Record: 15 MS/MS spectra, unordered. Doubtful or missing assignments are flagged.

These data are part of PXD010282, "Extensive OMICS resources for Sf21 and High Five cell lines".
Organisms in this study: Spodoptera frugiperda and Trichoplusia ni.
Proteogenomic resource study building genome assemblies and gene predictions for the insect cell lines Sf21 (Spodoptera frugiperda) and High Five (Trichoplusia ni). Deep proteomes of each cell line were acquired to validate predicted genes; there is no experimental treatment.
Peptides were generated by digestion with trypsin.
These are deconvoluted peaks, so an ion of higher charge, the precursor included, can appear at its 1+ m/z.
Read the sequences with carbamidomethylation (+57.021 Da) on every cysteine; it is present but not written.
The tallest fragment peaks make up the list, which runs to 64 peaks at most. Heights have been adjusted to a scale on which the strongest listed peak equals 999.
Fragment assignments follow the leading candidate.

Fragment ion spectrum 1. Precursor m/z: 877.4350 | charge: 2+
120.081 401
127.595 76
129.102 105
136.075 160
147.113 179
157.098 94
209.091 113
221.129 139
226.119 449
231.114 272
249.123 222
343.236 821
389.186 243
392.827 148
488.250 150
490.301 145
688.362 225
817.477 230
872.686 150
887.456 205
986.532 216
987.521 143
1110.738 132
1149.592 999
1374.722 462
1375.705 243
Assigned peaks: no assignments
Shortlist: none found

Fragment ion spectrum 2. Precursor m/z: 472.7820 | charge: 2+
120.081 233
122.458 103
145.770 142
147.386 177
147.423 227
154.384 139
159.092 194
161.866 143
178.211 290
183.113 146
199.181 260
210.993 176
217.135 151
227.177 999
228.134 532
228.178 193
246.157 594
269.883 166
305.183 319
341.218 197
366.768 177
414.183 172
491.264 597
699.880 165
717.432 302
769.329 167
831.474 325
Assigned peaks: 305.183 -> y3 +TGK, 491.264 -> y4 +W, 717.432 -> y6 +LL, 831.474 -> y7 +N, 228.134 -> b2 +IN, 341.218 -> b3 +L, 159.092 -> immonium W
Shortlist:
* INLLWTGK	probable
Monoisotopic mass: 943.5491 Da; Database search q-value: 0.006

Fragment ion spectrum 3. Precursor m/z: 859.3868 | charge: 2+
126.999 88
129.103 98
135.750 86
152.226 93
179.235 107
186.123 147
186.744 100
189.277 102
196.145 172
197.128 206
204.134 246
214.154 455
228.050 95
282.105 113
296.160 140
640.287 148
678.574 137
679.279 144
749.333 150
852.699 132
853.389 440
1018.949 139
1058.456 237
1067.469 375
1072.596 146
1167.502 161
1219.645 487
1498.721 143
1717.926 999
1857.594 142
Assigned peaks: no assignments
Shortlist: no peptide assigned

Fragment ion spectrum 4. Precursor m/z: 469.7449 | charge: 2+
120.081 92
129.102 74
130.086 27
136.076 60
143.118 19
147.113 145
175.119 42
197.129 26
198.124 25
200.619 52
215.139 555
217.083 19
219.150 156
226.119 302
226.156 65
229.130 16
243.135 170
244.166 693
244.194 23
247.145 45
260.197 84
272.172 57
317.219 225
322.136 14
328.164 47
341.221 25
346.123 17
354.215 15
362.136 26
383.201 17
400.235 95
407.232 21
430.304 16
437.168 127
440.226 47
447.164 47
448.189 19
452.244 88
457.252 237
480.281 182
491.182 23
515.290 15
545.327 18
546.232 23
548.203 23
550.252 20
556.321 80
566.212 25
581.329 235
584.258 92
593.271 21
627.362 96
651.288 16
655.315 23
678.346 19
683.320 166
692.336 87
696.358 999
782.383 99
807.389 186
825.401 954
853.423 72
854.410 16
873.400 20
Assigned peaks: 147.113 -> y1 +K, 260.197 -> y2 +L, 317.219 -> y3 +G, 480.281 -> y4 +Y, 581.329 -> y5 +T, 696.358 -> y6 +D, 825.401 -> y7 +E, 243.135 -> b2 +LE, 129.102 -> y1-H2O, 130.086 -> y1-NH3, 678.346 -> y6-H2O, 807.389 -> y7-H2O, 215.139 -> a2, 217.083 -> internal DT, 346.123 -> internal EDT, 437.168 -> internal DTYG, 136.076 -> immonium Y
Shortlist:
* LEDTYGLK	secure
Monoisotopic mass: 937.4757 Da; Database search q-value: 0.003

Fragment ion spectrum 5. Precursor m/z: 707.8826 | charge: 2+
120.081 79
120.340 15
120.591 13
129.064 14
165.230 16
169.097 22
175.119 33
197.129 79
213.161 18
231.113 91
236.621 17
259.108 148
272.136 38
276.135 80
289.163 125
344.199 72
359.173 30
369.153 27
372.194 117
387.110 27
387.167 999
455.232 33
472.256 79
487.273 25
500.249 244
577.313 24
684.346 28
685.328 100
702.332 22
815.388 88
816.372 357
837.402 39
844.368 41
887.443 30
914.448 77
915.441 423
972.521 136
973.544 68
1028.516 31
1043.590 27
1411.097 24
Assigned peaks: no assignments
Shortlist: none found

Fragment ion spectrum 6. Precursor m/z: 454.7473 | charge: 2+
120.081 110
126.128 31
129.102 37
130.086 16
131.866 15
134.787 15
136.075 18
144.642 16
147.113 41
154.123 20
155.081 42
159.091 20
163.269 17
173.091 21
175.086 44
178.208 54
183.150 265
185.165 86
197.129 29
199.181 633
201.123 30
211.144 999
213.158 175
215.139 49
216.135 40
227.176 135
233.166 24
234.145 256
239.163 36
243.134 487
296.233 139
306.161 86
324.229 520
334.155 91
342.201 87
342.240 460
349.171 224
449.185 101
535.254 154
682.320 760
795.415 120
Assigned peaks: 147.113 -> y1 +K, 234.145 -> y2 +S, 349.171 -> y3 +D, 535.254 -> y4 +W, 682.320 -> y5 +F, 227.176 -> b2 +LI, 129.102 -> y1-H2O, 130.086 -> y1-NH3, 216.135 -> y2-H2O, 199.181 -> a2, 449.185 -> internal FWD, 120.081 -> immonium F, 159.091 -> immonium W
Shortlist:
* LIFWDSK	secure
Monoisotopic mass: 907.4804 Da; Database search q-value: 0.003

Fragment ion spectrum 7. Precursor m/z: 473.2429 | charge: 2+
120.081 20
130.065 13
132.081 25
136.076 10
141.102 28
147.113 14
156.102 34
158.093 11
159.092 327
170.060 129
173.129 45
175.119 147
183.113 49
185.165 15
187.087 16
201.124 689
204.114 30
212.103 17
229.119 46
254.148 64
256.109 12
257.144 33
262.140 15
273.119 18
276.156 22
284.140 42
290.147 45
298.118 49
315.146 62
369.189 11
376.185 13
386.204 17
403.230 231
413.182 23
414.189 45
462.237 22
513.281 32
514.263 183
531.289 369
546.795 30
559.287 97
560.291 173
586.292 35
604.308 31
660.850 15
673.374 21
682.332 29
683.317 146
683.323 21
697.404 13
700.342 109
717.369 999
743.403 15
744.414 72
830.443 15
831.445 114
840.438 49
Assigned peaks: 175.119 -> y1 +R, 290.147 -> y2 +D, 403.230 -> y3 +L, 531.289 -> y4 +Q, 717.369 -> y5 +W, 229.119 -> b2 +DI, 158.093 -> y1-NH3, 273.119 -> y2-NH3, 386.204 -> y3-NH3, 513.281 -> y4-H2O, 514.263 -> y4-NH3, 257.144 -> y4-H2O^2+, 700.342 -> y5-NH3, 201.124 -> a2, 315.146 -> internal WQ, 159.092 -> immonium W
Shortlist:
* DIWQLDR	probable
Monoisotopic mass: 944.4716 Da; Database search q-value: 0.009

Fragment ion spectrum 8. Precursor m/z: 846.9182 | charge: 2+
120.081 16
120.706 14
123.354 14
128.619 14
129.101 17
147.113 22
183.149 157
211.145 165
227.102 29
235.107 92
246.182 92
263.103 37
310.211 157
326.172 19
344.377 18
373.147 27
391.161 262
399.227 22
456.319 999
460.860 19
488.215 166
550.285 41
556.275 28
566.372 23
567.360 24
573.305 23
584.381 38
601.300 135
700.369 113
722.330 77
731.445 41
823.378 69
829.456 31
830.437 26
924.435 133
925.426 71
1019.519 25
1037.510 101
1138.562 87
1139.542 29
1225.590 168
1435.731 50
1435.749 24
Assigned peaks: no assignments
Shortlist: no confident match

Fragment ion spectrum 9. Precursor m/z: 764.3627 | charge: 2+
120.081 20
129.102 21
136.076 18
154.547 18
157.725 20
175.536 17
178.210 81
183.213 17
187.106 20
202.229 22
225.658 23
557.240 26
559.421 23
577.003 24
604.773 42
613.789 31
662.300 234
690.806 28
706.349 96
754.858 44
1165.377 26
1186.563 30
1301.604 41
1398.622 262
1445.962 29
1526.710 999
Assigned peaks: no assignments
Shortlist: not identified

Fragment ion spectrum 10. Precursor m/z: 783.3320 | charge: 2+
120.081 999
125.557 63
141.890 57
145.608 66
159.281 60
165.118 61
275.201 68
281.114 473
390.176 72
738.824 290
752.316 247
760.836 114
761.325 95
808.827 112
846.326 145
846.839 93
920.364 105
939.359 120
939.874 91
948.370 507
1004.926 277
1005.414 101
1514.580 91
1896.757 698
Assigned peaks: no assignments
Shortlist: unassigned

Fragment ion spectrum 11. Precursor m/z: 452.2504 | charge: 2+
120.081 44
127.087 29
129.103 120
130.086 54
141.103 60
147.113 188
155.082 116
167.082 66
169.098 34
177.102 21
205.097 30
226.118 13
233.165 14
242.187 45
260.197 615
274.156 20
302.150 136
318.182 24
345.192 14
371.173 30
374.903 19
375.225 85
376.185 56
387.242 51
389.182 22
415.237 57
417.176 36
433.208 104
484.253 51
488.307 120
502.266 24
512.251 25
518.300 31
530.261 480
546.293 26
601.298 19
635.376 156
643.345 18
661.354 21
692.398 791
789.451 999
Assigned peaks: no assignments
Shortlist: no reliable match

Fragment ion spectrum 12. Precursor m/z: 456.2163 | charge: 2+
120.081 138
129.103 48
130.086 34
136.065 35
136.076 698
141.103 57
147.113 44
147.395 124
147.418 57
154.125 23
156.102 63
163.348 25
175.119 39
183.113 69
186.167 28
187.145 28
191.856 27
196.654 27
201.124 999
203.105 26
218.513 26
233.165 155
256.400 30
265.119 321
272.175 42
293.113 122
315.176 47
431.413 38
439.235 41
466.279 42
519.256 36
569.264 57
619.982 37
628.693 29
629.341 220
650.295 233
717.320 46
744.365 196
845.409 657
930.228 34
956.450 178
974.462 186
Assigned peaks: no assignments
Shortlist: unidentified

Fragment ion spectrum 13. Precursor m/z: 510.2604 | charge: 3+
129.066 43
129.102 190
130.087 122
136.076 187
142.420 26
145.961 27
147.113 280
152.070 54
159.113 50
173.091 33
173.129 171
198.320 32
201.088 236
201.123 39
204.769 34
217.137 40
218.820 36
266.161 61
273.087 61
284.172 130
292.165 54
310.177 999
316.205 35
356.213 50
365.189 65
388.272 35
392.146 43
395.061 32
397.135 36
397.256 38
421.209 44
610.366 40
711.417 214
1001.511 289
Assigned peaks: no assignments
Shortlist: not identified

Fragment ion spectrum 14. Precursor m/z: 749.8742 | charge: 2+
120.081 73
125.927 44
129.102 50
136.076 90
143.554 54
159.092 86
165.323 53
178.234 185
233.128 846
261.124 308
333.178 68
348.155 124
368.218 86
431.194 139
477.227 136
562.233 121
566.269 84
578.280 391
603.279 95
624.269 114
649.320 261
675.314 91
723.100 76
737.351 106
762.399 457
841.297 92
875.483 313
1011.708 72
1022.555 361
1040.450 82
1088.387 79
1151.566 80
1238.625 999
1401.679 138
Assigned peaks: no assignments
Shortlist: none found

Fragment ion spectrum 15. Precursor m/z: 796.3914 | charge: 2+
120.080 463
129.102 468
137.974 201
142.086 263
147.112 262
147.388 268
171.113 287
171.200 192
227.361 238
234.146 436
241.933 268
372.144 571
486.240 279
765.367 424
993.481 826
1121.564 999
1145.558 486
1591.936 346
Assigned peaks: 147.112 -> y1 +K, 234.146 -> y2 +S, 765.367 -> y7, 993.481 -> y9 +DI, 1121.564 -> y10 +K, 142.086 -> b1 +(ac)-V, 372.144 -> b3 +DD, 129.102 -> y1-H2O
Shortlist:
* (ac)-VDDVKDITETAESK	probable
Monoisotopic mass: 1590.7625 Da; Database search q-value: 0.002